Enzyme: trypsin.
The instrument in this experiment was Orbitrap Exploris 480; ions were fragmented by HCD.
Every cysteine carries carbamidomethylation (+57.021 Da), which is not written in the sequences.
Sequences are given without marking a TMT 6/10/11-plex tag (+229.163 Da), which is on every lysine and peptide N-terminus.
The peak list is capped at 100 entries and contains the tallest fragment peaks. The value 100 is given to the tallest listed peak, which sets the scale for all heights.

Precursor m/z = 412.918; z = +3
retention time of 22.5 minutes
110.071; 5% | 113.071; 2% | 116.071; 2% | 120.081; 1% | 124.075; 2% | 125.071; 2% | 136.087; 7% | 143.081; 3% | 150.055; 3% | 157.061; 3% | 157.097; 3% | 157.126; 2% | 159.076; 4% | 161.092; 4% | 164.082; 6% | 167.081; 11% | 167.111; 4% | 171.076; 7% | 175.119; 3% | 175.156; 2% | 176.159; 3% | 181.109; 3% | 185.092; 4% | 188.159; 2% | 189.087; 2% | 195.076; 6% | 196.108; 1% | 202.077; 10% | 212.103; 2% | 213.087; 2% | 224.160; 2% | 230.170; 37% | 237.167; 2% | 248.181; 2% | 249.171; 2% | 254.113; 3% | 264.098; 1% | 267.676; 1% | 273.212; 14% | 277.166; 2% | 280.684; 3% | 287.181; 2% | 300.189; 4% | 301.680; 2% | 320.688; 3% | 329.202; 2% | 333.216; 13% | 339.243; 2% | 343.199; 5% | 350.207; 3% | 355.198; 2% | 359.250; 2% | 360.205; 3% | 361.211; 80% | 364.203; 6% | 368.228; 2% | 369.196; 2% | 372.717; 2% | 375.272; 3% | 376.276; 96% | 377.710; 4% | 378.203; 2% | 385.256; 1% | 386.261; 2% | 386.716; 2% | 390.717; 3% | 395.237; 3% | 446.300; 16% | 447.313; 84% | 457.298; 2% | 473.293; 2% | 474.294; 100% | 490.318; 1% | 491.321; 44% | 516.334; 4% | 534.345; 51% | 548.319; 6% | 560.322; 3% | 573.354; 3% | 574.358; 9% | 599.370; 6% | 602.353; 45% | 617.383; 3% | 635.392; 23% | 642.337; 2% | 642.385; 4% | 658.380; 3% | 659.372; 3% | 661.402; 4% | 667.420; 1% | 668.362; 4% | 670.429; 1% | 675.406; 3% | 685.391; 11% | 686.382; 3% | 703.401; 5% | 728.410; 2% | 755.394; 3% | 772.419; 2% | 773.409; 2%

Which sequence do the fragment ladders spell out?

The precursor sits at m/z 412.918 with charge 3+, so the neutral mass is 1235.732 Da.

With water plus a proton (19.018) as the starting point, the y ladder from the C-terminus reads:
y1 376.276: +357.258 = K(+229.16)
y2 447.313: +71.037 = A
y3 534.345: +87.032 = S
y4 635.392: +101.047 = T
Going from the last y ion to the whole peptide (MH+): 601.35 = a gap (residues unknown)

In the b series, reading runs from the N-terminus and begins at a proton (1.007):
b1 361.211: +360.204 = M with the terminal +229.16
b2 474.294: +113.083 = L/I
b3 602.353: +128.059 = Q
b4 703.401: +101.048 = T
Remainder from the last b ion to MH+ minus water: 515.33 = a gap (residues unknown)

Match: MLQTSAK, calculated mass 1235.731 Da. Note that the steps do not separate L from I.

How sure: near certain, 99%
Peak annotations: y1 at 376.276 | y2 at 447.313 | y2 2+ at 224.160 | y3 at 534.345 | y3 2+ at 267.676 | y4 at 635.392 | b1 at 361.211 | b2 at 474.294 | b3 at 602.353 | b4 at 703.401 | y1-NH3 at 359.250 | y3-H2O at 516.334 | y4-H2O at 617.383 | b4-H2O at 685.391 | b5-H2O at 772.419 | b5-NH3 at 773.409 | a1 at 333.216 | a2 at 446.300 | a3 at 574.358 | a4 at 675.406 | int SA at 159.076 | int TS-CO at 161.092 | int TS-H2O at 171.076 | int TS at 189.087 | int LQT at 343.199 | intact tag at 230.170